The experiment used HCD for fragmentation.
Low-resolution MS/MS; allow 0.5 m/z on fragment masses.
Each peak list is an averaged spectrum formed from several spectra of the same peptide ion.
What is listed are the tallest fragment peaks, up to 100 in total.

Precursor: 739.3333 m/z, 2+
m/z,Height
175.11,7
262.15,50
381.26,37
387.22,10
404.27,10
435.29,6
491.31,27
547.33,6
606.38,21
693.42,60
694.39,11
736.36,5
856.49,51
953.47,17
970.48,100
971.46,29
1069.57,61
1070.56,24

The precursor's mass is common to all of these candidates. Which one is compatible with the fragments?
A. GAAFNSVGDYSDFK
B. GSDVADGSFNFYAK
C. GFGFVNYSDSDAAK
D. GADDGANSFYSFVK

C, peptide GFGFVNYSDSDAAK. Series b and y, matched ions: 1 for A, 1 for B, 8 for C and 0 for D.

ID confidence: firm, 99%
Peak identities:
b3: 262.15
a4: 381.26
y4-NH3: 387.22
y4: 404.27
y5: 491.31
y6: 606.38
y7: 693.42
y7 M+1: 694.39
y8: 856.49
y9-NH3: 953.47
y9: 970.48
y9 M+1: 971.46
y10: 1069.57
y10 M+1: 1070.56